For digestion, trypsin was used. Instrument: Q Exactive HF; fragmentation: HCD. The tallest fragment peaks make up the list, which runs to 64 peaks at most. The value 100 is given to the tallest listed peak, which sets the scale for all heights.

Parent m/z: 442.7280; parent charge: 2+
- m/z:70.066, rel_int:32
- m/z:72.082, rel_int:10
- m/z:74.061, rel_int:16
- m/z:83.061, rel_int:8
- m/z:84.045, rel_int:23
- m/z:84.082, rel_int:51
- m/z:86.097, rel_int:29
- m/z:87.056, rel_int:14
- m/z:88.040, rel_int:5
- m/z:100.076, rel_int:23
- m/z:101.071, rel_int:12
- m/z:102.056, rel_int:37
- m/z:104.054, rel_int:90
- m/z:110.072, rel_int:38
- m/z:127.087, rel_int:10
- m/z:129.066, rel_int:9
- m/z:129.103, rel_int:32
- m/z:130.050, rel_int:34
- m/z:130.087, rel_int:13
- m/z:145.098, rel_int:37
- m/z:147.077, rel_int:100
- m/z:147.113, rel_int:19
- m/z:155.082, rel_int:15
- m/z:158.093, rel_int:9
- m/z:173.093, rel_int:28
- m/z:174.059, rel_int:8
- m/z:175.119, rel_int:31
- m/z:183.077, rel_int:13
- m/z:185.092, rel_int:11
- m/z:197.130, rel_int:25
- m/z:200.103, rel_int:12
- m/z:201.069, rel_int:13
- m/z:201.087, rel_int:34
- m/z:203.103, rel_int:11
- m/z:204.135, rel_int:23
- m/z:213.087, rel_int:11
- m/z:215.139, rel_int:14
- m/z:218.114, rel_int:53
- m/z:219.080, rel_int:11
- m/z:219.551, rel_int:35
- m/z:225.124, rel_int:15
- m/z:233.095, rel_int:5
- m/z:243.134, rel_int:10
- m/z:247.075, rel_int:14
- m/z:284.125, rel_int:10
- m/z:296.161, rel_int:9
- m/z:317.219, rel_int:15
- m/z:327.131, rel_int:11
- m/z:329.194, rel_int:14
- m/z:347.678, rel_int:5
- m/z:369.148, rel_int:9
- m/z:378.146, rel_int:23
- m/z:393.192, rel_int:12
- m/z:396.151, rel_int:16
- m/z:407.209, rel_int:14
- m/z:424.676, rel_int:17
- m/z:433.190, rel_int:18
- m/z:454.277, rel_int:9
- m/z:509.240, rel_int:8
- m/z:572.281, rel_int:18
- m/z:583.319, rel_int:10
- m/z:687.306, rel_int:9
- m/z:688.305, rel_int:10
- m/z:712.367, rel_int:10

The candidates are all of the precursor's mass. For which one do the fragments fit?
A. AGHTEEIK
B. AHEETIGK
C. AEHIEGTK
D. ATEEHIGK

Chosen: D (ATEEHIGK). Number of matched b and y ions: 3 for A, 4 for B, 3 for C and 8 for D.

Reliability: near certain, 99%
Peak labels: 84.082 imm. K-NH3, 110.072 imm. H, 102.056 imm. E, 145.098 a2, 129.103 y1-H2O, 86.097 imm. L/I, 173.093 b2, 204.135 y2, 84.045 imm. E-H2O, 147.113 y1, 74.061 imm. T, 396.151 int EEH, 155.082 b2-H2O, 317.219 y3, 407.209 y7++, 130.087 y1-NH3, 583.319 y5, 284.125 b3-H2O, 712.367 y6, 454.277 y4, 347.678 y6-H2O++